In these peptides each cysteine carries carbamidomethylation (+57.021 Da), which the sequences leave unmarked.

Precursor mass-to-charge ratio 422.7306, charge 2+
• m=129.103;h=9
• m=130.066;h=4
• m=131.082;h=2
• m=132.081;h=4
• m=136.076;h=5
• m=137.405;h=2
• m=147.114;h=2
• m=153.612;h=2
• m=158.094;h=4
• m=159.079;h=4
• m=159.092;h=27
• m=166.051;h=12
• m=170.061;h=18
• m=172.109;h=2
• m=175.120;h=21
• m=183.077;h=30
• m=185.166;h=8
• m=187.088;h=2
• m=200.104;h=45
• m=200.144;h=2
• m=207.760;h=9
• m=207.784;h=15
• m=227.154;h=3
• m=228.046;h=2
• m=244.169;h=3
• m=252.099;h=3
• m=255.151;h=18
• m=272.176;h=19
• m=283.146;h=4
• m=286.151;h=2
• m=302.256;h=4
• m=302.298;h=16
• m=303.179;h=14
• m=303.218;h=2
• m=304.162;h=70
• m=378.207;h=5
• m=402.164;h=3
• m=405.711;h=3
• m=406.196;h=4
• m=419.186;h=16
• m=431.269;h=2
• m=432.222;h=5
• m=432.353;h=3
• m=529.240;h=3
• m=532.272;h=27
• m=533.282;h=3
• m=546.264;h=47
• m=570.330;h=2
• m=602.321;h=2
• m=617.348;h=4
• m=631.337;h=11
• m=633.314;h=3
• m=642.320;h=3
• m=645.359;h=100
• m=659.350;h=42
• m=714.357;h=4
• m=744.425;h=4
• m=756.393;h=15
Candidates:
1. AQLIDER, 0.99
Chemical formula: C35H61N11O13 | Precursor error: +1.9 ppm | Cleavages seen: 5 of 6 | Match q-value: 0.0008 | Stretches of unproven order: A1-Q2
Identified fragments: y5 645.359, y2 304.162, b2 200.104, b2-NH3 183.077, y4 532.272, y1 175.120, y3 419.186, y6-NH3 756.393, y6-H2O++ 378.207, y1-NH3 158.094, y3-NH3 402.164, y2-H2O 286.151, a2 172.109

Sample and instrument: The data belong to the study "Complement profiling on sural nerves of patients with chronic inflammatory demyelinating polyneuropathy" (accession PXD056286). Sample species: Homo sapiens. Experimental condition: material: sural nerve. The proteins underwent trypsin digestion. Instrument used: Q Exactive HF. Fragmentation used: HCD.